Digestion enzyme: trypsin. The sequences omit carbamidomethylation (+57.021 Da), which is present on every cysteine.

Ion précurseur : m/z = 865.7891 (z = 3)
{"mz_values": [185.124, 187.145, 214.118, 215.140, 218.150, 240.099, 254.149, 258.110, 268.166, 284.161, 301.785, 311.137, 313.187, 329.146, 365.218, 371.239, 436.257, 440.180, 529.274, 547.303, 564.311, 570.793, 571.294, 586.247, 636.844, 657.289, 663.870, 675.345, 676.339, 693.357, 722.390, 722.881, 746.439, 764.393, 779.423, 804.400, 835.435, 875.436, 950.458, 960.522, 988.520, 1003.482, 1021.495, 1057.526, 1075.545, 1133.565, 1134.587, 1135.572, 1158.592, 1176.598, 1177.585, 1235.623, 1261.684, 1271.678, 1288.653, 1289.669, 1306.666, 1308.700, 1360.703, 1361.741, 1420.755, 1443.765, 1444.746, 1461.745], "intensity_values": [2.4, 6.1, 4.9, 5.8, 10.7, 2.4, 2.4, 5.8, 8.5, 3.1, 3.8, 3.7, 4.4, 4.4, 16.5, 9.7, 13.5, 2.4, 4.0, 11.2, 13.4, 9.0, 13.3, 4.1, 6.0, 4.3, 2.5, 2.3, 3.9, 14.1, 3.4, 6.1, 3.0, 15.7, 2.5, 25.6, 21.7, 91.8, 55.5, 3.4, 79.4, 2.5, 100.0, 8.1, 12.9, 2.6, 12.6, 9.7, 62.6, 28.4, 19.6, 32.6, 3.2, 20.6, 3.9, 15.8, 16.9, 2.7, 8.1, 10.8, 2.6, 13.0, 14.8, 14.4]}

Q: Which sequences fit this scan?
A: RYVQEQALSTIATIADAAEQAFAK
Confidence: near certain, 99%

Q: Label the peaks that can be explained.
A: 187.145 int. TI-28; 215.140 int. TI; 218.150 y2; 240.099 int. QE-18; 258.110 int. QE; 311.137 int. EQA-18; 313.187 int. QAL; 329.146 int. EQA; 365.218 y3; 436.257 y4; 529.274 b9-18^2+; 547.303 b4; 564.311 y5; 675.345 y6-18; 676.339 b5; 693.357 y6; 722.390 b13-18^2+; 722.881 b13-17^2+; 764.393 y7; 779.423 b14-17^2+; 804.400 b6; 835.435 y8; 875.436 b7; 950.458 y9; 960.522 y19^2+; 988.520 b8; 1003.482 y10-18; 1021.495 y10; 1057.526 b9-18; 1075.545 b9; 1134.587 y11; 1158.592 b10-18; 1176.598 b10; 1235.623 y12; 1261.684 a11; 1271.678 b11-18; 1288.653 y13-18; 1289.669 b11; 1306.666 y13; 1360.703 b12; 1443.765 b13-18; 1444.746 b13-17

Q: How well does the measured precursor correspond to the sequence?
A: Referenced to the computed m/z of 865.7853, the error is +4.4 ppm.

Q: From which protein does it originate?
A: Importin N-terminal domain-containing protein (SMACR_03526, A0A8S9A677), residues 510 to 533.

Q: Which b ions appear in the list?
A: b4, b5, b6, b7, b8, b9, b10, b11 and b12.